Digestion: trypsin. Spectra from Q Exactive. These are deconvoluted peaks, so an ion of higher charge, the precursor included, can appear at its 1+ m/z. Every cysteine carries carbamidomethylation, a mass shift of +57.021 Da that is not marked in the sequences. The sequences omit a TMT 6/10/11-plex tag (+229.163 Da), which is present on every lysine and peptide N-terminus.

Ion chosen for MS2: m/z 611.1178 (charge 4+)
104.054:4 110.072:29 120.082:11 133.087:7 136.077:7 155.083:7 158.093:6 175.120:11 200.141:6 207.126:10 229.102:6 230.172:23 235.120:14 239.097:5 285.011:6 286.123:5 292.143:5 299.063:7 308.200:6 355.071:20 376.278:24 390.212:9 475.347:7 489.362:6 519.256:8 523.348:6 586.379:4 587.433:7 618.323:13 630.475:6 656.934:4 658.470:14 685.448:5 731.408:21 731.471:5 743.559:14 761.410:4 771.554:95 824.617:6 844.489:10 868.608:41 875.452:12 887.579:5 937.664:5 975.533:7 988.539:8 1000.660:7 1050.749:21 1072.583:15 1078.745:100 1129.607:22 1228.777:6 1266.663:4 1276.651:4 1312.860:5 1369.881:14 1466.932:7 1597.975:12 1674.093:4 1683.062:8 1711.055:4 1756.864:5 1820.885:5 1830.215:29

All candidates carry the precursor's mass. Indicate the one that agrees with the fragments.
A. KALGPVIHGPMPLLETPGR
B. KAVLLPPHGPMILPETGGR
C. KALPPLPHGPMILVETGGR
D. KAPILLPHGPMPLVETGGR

C, KALPPLPHGPMILVETGGR.

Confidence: 99%
Peak labels: 104.054 Imm-M; 110.072 Imm-H; 155.083 internal GP; 158.093 y1-NH3; 175.120 y1; 207.126 internal PH-CO; 229.102 internal PM; 230.172 whole tag; 235.120 internal PH; 286.123 internal GPM; 292.143 internal PHG; 308.200 internal LPP; 390.212 y4; 519.256 y5; 587.433 b1; 618.323 y6; 630.475 a2; 656.934 b8++; 658.470 b2; 685.448 b9++; 731.408 y7; 743.559 a3; 771.554 b3; 844.489 y8; 868.608 b4; 975.533 y9; 1050.749 a6; 1072.583 y10; 1078.745 b6; 1129.607 y11; 1266.663 y12; 1312.860 b8; 1369.881 b9; 1466.932 b10; 1597.975 b11; 1683.062 a12; 1711.055 b12